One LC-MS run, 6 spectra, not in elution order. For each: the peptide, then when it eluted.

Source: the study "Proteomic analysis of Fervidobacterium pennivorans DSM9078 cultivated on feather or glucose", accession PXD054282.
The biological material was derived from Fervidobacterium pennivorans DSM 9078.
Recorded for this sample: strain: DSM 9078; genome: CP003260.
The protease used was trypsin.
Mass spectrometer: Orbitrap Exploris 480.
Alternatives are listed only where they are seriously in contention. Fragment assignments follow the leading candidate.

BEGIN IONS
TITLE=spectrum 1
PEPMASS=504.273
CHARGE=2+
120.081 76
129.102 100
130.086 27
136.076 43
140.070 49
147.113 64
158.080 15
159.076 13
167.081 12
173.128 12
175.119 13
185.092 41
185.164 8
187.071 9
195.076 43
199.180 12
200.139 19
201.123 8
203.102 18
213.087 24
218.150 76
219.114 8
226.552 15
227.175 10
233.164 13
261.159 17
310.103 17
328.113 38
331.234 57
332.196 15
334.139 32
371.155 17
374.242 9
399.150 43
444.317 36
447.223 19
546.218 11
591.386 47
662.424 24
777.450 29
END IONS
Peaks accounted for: y_1 at 147.113; y_2 at 218.150; y_3 at 331.234; y_4 at 444.317; y_5 at 591.386; y_6 at 662.424; y_7 at 777.450; y_1-H2O at 129.102; y_1-NH3 at 130.086; y_2-H2O at 200.139; y_2-NH3 at 201.123; b_2-H2O at 213.087; b_3-H2O at 328.113; b_4-H2O at 399.150; b_5-H2O at 546.218; a_2 at 203.102; internal-DA-CO at 159.076; internal-DA at 187.071; internal-II-CO at 199.180; internal-AF at 219.114; internal-II at 227.175; internal-FI-CO at 233.164; internal-FI at 261.159; internal-AFI at 332.196; internal-DAF at 334.139; internal-FII at 374.242; internal-DAFI at 447.223; imm. F at 120.081
Peptide call: ETDAFIIAK
Conf.: firm
Other possibilities: n/a
RT (min): 52.2

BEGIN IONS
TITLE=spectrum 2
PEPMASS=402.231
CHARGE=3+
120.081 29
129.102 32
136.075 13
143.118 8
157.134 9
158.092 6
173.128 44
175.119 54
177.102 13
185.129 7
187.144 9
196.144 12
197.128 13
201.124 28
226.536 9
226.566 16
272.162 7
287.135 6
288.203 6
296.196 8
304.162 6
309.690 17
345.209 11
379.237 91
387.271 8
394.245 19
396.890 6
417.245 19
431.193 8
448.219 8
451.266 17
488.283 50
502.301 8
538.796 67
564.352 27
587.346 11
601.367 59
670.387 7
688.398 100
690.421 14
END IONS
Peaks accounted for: y_1 at 175.119; y_2 at 288.203; y_3 at 387.271; y_4 at 502.301; y_6 2+ at 379.237; y_9 2+ at 538.796; b_4 at 448.219; y_1-NH3 at 158.092; b_4-NH3 at 431.193; imm. F at 120.081
Peptide call: KGFDVRDVIR
Conf.: firm
Other possibilities: n/a
RT (min): 45.8

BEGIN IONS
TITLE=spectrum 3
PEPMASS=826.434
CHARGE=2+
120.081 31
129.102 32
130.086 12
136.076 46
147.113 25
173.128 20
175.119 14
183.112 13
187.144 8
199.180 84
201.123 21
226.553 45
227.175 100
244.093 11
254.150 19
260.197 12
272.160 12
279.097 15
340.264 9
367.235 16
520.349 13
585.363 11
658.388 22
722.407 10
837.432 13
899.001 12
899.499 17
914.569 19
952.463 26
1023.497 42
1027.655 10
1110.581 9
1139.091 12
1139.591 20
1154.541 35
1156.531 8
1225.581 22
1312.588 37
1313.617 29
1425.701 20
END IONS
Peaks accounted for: y_1 at 147.113; y_2 at 260.197; y_4 at 520.349; y_6 at 722.407; y_7 at 837.432; y_8 at 952.463; y_9 at 1023.497; y_10 at 1154.541; y_11 at 1225.581; y_13 at 1425.701; b_2 at 227.175; y_1-H2O at 129.102; y_1-NH3 at 130.086; a_2 at 199.180; internal-LS-CO at 173.128; internal-LS-H2O at 183.112; internal-LS at 201.123; internal-LSA-H2O at 254.150; internal-LSA at 272.160; imm. F at 120.081
Peptide call: ILLSAMADDSDFILK
Conf.: firm
Other possibilities: n/a
RT (min): 95.5

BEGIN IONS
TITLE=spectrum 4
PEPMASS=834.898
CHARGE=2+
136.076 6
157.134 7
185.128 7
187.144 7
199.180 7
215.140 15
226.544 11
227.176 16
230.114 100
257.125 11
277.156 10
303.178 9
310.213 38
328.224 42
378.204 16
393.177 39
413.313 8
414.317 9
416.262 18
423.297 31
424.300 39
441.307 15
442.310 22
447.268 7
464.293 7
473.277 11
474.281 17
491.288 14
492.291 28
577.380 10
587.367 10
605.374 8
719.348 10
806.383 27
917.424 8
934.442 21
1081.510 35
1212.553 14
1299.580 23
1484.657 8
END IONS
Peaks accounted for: y_3 at 303.178; y_4 at 416.262; y_7 at 719.348; y_8 at 806.383; y_9 at 934.442; y_10 at 1081.510; y_11 at 1212.553; y_12 at 1299.580; y_15 at 1484.657; b_2 at 185.128; y_9-NH3 at 917.424; a_2 at 157.134; internal-AGGA at 257.125
Peptide call: IAGGASMFQSGMDIGAR
Conf.: firm
Other possibilities: n/a
RT (min): 68.9

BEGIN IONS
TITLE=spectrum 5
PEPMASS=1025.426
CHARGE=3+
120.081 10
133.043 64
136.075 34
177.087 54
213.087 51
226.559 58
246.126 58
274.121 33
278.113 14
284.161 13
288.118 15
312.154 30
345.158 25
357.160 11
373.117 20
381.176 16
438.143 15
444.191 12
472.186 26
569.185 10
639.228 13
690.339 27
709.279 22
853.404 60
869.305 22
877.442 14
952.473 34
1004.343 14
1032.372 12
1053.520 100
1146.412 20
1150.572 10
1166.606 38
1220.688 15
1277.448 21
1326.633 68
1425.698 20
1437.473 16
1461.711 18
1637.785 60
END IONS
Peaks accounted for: y_2 at 177.087; y_6 at 690.339; y_7 at 853.404; y_8 at 952.473; y_9 at 1053.520; y_10 at 1166.606; y_11 at 1326.633; y_12 at 1425.698; y_14 at 1637.785; b_2 at 274.121; b_3 at 345.158; b_6 at 709.279; b_7 at 869.305; b_8 at 1032.372; b_9 at 1146.412; b_10 at 1277.448; b_11 at 1437.473; y_3-H2O at 288.118; a_1 at 133.043; a_2 at 246.126; internal-PD at 213.087; internal-YN at 278.113; internal-PDV at 312.154; internal-C(cam)PD at 373.117; internal-C(cam)YN at 438.143; internal-C(cam)PDV at 472.186; internal-C(cam)YNM at 569.185; imm. F at 120.081; imm. Y at 136.075
Peptide call: C(cam)IAC(cam)GFC(cam)YNMC(cam)PDVC(cam)ITVYREVESA
Conf.: firm
Other possibilities: n/a
RT (min): 96.7

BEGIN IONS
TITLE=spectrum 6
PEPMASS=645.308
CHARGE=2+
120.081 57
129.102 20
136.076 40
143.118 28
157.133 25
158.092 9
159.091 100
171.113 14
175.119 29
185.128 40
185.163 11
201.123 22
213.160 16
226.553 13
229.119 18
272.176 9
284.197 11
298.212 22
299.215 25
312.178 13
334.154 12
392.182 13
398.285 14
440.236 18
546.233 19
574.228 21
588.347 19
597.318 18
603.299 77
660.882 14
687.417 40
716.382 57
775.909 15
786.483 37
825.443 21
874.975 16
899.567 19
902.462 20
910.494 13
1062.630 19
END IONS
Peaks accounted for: y_1 at 175.119; y_2 at 312.178; y_3 at 440.236; y_4 at 603.299; y_5 at 716.382; y_6 at 902.462; b_4 at 574.228; y_1-NH3 at 158.092; a_4 at 546.233; internal-FW at 334.154; imm. F at 120.081; imm. Y at 136.076; imm. W at 159.091
Peptide call: (pyro)-QEFWIYQHR
Conf.: firm
Other possibilities: n/a
Probable co-eluting peptide: EVYLVVSGIGVR (2+), giving b_2 at 229.119; b_3 at 392.182; y_6 at 588.347; y_7 at 687.417; y_8 at 786.483; y_9 at 899.567; y_10 at 1062.630
RT (min): 76.3